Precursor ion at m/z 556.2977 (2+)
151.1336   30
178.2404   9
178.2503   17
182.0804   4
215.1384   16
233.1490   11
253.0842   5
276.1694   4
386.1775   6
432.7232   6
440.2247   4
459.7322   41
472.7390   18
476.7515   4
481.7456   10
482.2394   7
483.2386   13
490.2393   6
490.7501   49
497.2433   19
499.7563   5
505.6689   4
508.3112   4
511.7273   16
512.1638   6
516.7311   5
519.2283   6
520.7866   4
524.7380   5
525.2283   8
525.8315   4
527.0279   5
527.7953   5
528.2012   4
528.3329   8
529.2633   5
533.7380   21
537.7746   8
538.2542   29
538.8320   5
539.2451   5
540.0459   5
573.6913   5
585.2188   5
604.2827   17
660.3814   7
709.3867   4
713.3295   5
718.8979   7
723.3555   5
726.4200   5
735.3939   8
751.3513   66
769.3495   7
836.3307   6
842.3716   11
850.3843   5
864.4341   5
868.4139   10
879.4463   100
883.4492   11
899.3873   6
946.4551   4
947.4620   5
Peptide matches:
* NRDAFFKTL, very strong, 99%
PTMs: none
Calculated mass: 1110.5822 Da
Precursor error: -1.2 ppm
Bonds covered: 5 of 8
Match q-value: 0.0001
Measured neutral mass: 1110.581 Da
Residues the ladder does not order: N1-D3, A4-F5
Interpreted peaks:
151.1336   30 <?>
178.2404   9 <?>
178.2503   17 <?>
182.0804   4 <?>
215.1384   16 <y2-H2O>
233.1490   11 <y2>
253.0842   5 <?>
276.1694   4 <?>
386.1775   6 <b3>
432.7232   6 <?>
440.2247   4 <b7++>
459.7322   41 <?>
472.7390   18 <?>
476.7515   4 <?>
481.7456   10 <b8-H2O++>
482.2394   7 <b8-NH3++>
483.2386   13 <?>
490.2393   6 <internal RDAF>
490.7501   49 <b8++>
497.2433   19 <?>
499.7563   5 <?>
505.6689   4 <?>
508.3112   4 <y4>
511.7273   16 <?>
512.1638   6 <?>
516.7311   5 <?>
519.2283   6 <?>
520.7866   4 <?>
524.7380   5 <?>
525.2283   8 <?>
525.8315   4 <?>
527.0279   5 <?>
527.7953   5 <?>
528.2012   4 <?>
528.3329   8 <?>
529.2633   5 <?>
533.7380   21 <?>
537.7746   8 <?>
538.2542   29 <?>
538.8320   5 <?>
539.2451   5 <?>
540.0459   5 <?>
573.6913   5 <?>
585.2188   5 <?>
604.2827   17 <b5>
660.3814   7 <?>
709.3867   4 <y6-NH3>
713.3295   5 <?>
718.8979   7 <?>
723.3555   5 <a6>
726.4200   5 <y6>
735.3939   8 <?>
751.3513   66 <b6>
769.3495   7 <?>
836.3307   6 <?>
842.3716   11 <?>
850.3843   5 <?>
864.4341   5 <?>
868.4139   10 <?>
879.4463   100 <b7>
883.4492   11 <?>
899.3873   6 <?>
946.4551   4 <?>
947.4620   5 <?>

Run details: The sample is from Homo sapiens. Conditions of this sample: material: CD34-enriched hematopoietic progenitor cells from mobilized blood; clinical group: benign (no hematological malignancy); extract: HLA class I peptides (W6/32 immunoaffinity); method: nano-LC-MS/MS, Orbitrap Fusion Lumos, CID, positive. The experiment did not involve protease digestion of the sample. Fragment ions were generated by CID.